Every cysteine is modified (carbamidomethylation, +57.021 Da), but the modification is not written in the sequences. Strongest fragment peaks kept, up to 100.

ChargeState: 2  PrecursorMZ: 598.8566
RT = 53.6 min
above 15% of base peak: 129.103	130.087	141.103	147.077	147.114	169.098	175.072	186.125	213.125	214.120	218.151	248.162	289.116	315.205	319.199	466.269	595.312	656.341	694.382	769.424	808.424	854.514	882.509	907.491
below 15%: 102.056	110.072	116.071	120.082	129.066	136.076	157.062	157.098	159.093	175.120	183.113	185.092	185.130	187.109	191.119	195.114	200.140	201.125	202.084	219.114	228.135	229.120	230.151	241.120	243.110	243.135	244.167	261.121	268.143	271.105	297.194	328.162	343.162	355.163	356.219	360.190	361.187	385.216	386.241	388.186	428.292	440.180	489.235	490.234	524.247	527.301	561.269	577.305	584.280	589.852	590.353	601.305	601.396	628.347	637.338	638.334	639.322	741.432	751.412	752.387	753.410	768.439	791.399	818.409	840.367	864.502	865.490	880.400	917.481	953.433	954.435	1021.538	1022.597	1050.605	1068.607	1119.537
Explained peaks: y1 = 147.114, y2 = 218.151, y3 = 315.205, y4 = 428.292, b4 = 527.301, b5 = 656.341, b6 = 769.424, b6++ = 385.216, b7 = 882.509, b9 = 1050.605, y1-H2O = 129.103, y1-NH3 = 130.087, y2-H2O = 200.140, y2-NH3 = 201.125, y3-H2O = 297.194, b2-NH3 = 268.143, b5-H2O = 638.334, b6-H2O = 751.412, b7-H2O = 864.502, b7-NH3 = 865.490, a5 = 628.347, a6 = 741.432, a7 = 854.514, parent-H2O++ = 589.852, int(EIL) = 356.219, E immonium = 102.056
Proposed peptide: QRLEEILPAK
Chance of being right: 99%
Formula: C53H93N15O16
Intensity explained: 45%
Bonds covered: 6 of 9
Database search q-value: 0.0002
Protein: Citrate synthase (CIT1, A0A1D8PSH3)
Species: Candida albicans
Observed mass: 1195.699 Da
Looks chimeric with: SSNVNVEFATK (2+), giving b2 = 175.072, y2 = 248.162, b3 = 289.116, y3 = 319.199, b4 = 388.186, y4 = 466.269, y5 = 595.312, y6 = 694.382, y7 = 808.424, y8 = 907.491, y9 = 1021.538

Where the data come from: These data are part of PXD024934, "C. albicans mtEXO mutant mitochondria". Organism(s): Candida albicans. Digest: trypsin. Acquired on LTQ Orbitrap Elite with HCD.